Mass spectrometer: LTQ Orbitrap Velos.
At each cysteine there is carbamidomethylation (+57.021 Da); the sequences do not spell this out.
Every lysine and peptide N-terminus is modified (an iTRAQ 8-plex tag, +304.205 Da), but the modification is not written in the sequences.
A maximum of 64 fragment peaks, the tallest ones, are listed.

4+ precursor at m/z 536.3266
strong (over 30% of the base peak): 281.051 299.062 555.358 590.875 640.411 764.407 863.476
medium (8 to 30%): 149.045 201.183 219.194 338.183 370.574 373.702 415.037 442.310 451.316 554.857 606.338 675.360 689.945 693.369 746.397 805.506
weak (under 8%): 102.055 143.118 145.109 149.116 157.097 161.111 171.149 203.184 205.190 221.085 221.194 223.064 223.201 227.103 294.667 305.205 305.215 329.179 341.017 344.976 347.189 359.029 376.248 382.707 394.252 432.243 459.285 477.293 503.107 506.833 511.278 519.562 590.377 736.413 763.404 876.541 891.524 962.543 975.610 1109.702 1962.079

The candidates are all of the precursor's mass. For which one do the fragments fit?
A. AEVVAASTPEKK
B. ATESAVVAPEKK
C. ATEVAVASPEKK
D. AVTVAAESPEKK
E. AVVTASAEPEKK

B: ATESAVVAPEKK.

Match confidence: almost certain
Ions assigned: 102.06: immonium E, 227.10: int PE, 305.22: intact tag, 370.57: y4 3+, 376.25: b1, 394.25: y5 3+, 442.31: y2 2+, 451.32: y1, 459.29: b2-H2O, 477.29: b2, 506.83: y3 2+, 555.36: y4 2+, 590.88: y5 2+, 606.34: b3, 640.41: y6 2+, 675.36: b4-H2O, 689.95: y7 2+, 693.37: b4, 736.41: a5, 746.40: b5-H2O, 764.41: b5, 863.48: b6, 962.54: b7, 1109.70: y4